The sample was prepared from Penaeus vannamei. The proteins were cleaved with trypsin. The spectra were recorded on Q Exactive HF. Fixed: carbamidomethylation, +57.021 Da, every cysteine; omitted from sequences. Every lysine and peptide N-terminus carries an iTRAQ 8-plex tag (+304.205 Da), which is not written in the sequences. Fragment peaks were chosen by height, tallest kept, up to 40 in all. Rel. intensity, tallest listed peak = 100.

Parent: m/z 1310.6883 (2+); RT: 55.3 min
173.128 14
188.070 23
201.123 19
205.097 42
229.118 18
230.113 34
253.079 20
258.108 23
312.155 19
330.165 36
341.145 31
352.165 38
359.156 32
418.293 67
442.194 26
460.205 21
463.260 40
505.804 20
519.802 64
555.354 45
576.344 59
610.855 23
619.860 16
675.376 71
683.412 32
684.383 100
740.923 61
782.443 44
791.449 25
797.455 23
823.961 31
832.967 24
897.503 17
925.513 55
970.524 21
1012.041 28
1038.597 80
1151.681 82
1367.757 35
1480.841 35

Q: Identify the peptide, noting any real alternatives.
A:
1. LHQNQIISELTTQETVEFW (confidence 0.99)

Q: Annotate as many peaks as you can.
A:
mz,ion
173.128,internal-IS-CO
201.123,internal-IS
205.097,y1+
229.118,internal-VE
230.113,internal-TQ
258.108,internal-QE
312.155,internal-ISE-H2O
330.165,internal-ISE
341.145,internal-TQE-H2O
352.165,y2+
359.156,internal-TQE
418.293,b1+
460.205,internal-TTQE
555.354,b2+
675.376,b9-H2O++
683.412,b3+
684.383,b9++
740.923,b10++
782.443,b11-H2O++
791.449,b11++
797.455,b4+
832.967,b12-H2O++
925.513,b5+
970.524,b14++
1012.041,b15-H2O++
1038.597,b6+
1151.681,b7+
1367.757,b9+
1480.841,b10+